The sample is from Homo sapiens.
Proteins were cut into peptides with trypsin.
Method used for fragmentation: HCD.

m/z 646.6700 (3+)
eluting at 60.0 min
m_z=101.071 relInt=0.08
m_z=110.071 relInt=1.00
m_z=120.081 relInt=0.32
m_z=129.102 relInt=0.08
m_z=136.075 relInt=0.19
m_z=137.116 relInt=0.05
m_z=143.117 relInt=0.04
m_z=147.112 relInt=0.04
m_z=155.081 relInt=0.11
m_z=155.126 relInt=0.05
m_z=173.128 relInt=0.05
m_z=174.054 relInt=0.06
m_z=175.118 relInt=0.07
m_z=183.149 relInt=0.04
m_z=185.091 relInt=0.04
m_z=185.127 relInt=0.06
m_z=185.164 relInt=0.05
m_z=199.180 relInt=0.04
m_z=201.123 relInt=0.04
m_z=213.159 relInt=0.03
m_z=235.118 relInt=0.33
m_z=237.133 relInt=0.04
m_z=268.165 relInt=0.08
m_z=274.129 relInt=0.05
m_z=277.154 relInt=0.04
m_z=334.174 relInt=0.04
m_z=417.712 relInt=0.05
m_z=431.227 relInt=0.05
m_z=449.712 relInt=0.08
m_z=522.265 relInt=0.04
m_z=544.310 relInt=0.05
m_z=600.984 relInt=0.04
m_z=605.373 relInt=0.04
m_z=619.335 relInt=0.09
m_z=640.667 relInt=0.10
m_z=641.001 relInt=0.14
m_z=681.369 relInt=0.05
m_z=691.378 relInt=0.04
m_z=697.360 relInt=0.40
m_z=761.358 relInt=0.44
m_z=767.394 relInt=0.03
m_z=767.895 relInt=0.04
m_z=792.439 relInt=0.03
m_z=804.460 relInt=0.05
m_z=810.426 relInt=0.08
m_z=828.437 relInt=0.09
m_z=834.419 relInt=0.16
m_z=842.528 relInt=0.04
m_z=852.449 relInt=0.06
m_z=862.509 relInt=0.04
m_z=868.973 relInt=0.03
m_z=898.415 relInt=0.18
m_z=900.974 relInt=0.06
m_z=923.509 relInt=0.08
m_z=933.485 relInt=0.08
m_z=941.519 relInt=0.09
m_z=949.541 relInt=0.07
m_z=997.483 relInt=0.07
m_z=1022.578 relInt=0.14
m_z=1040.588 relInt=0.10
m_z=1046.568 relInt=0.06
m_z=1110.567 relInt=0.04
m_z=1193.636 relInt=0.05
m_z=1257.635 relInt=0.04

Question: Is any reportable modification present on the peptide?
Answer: Yep: oxidation on M14.

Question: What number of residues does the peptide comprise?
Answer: 16 residues in total.

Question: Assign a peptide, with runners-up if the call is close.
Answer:
- HPGIYLFLVHPNEM(ox)VR, probability 0.99

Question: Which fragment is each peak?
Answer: {"175.118": "y1 +R", "761.358": "y6", "898.415": "y7 +H", "449.712": "y7++", "997.483": "y8 +V", "1110.567": "y9 +L", "1257.635": "y10 +F", "767.394": "y12++ +YL", "852.449": "y14++ +GI", "900.974": "y15++ +P", "600.984": "y15+++", "235.118": "b2 +HP", "681.369": "b6", "828.437": "b7 +F", "941.519": "b8 +L", "1040.588": "b9 +V", "697.360": "y6-CH4SO", "834.419": "y7-CH4SO", "417.712": "y7-CH4SO++", "933.485": "y8-CH4SO", "1046.568": "y9-CH4SO", "1193.636": "y10-CH4SO", "868.973": "y15-CH4SO++", "274.129": "b3-H2O", "810.426": "b7-H2O", "923.509": "b8-H2O", "1022.578": "b9-H2O", "640.667": "precursor-H2O+++", "641.001": "precursor-NH3+++", "155.081": "int. PG", "185.164": "int. LV-CO", "213.159": "int. LV", "237.133": "int. VH", "268.165": "int. PGI", "277.154": "int. IY", "334.174": "int. GIY", "431.227": "int. PGIY", "544.310": "int. PGIYL", "691.378": "int. PGIYLF", "110.071": "immonium H", "120.081": "immonium F", "136.075": "immonium Y", "767.895": "y12++ isotope"}